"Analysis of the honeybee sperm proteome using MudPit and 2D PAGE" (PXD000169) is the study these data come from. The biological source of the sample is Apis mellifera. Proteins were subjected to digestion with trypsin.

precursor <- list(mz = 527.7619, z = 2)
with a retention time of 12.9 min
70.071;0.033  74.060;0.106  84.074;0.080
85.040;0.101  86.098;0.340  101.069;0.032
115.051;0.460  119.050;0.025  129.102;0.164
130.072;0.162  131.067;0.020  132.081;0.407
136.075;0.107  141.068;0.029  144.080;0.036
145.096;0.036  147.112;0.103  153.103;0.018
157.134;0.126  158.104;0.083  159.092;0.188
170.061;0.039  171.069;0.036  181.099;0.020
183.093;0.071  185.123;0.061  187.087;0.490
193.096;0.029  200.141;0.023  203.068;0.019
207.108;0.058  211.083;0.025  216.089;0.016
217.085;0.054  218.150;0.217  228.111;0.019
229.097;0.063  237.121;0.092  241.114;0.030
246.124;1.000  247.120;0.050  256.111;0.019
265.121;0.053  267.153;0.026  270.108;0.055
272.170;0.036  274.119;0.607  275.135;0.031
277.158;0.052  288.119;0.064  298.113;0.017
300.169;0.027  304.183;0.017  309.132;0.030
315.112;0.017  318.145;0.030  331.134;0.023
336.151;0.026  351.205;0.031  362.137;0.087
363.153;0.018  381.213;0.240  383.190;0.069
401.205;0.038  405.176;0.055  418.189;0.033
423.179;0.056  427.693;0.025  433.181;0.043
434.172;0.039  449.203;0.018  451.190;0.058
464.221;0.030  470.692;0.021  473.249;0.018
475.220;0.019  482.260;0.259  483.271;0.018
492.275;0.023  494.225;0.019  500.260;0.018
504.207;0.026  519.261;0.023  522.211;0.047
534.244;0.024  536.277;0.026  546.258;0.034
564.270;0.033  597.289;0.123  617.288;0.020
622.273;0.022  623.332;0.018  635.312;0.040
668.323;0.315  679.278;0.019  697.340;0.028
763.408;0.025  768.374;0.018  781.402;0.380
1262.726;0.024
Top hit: SWIADTYAK, secure, 99%
PTMs: none | Precursor mass error: -3.7 ppm | Bond coverage: 7 of 8 | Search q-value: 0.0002 | Observed mass: 1053.509 Da | Cleavage: one end was not made by the enzyme | Residues the ladder does not order: S1-W2
Assigned peaks: 246.124 (a2) | 274.119 (b2) | 781.402 (y7) | 86.098 (L/I immonium) | 668.323 (y6) | 482.260 (y4) | 381.213 (y3) | 218.150 (y2) | 159.092 (W immonium) | 129.102 (y1-H2O) | 597.289 (y5) | 136.075 (Y immonium) | 74.060 (T immonium) | 147.112 (y1) | 237.121 (internal-TY-CO) | 288.119 (internal-ADT) | 270.108 (internal-ADT-H2O) | 217.085 (internal-DT) | 265.121 (internal-TY) | 401.205 (internal-IADT) | 272.170 (internal-WI-CO) | 318.145 (internal-TYA-H2O) | 300.169 (internal-WI) | 336.151 (internal-TYA) | 200.141 (y2-H2O) | 256.111 (b2-H2O) | 483.271 (y4 M+1)